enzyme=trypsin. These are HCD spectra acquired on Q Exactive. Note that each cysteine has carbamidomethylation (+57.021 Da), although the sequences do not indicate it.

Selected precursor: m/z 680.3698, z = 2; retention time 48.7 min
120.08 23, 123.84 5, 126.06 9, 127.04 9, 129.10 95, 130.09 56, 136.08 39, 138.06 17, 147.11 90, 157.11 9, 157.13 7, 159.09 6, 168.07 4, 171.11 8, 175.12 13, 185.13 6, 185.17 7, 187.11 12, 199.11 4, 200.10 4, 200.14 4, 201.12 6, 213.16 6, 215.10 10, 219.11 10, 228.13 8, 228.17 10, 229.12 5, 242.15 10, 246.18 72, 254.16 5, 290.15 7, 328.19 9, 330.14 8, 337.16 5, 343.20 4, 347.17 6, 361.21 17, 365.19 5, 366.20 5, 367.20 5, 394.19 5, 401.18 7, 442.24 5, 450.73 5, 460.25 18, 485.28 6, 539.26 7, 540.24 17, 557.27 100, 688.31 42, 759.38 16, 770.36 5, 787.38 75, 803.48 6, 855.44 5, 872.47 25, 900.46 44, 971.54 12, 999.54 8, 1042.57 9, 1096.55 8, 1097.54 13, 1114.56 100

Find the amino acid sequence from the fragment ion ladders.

The precursor at m/z 680.3698, charge 2+, has a neutral mass of 1358.725 Da.

y ladder from the C-terminus, baseline water + proton = 19.018:
y1 147.11: +128.09 = K
y2 246.18: +99.07 = V
y3 361.21: +115.03 = D
y? 803.48: +442.27 = an unresolved gap
From the end of the y ladder to the whole peptide (MH+): 556.25 = an unresolved gap

b series, read from the N-terminus, starting from a proton (1.007):
b2 254.16: +253.15 = a gap that may be P + R (this step gives no order)
b4 442.24: +188.08 = a gap that may be G + M, or S + T (this step gives no order)
b5 557.27: +115.03 = a gap consistent with D
b6 688.31: +131.04 = M
b7 787.38: +99.07 = V
b8 900.46: +113.08 = L/I
b9 999.54: +99.08 = V
b10 1114.56: +115.02 = D
MH+ less water exceeds the last b ion by 227.16, corresponding to a gap that may be K + V (this step gives no order)

Partial sequence: [253.15][188.08][115.03]MVLVDVK. I and L are not distinguished.

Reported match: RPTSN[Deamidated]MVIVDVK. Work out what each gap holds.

RP weighs 253.154, for the gap of 253.15.
TS weighs 188.080, for the gap of 188.08.
N[Deamidated] weighs 115.027, for the gap of 115.03.
Whole peptide: calculated 1358.723 Da, measured 1358.725.

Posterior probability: 99%
Ions assigned:
  147.11 y1+
  246.18 y2+
  361.21 y3+
  803.48 y7+
  254.16 b2+
  442.24 b4+
  557.27 b5+
  688.31 b6+
  787.38 b7+
  394.19 b7++
  900.46 b8+
  450.73 b8++
  999.54 b9+
  1114.56 b10+
  129.10 y1-H2O+
  130.09 y1-NH3+
  228.17 y2-H2O+
  343.20 y3-H2O+
  539.26 b5-H2O+
  540.24 b5-NH3+
  770.36 b7-NH3+
  1096.55 b10-H2O+
  1097.54 b10-NH3+
  759.38 a7+
  872.47 a8+
  971.54 a9+
  171.11 internal PT-CO
  185.17 internal VI-CO
  187.11 internal VD-CO
  199.11 internal PT
  213.16 internal VI
  215.10 internal VD
  328.19 internal IVD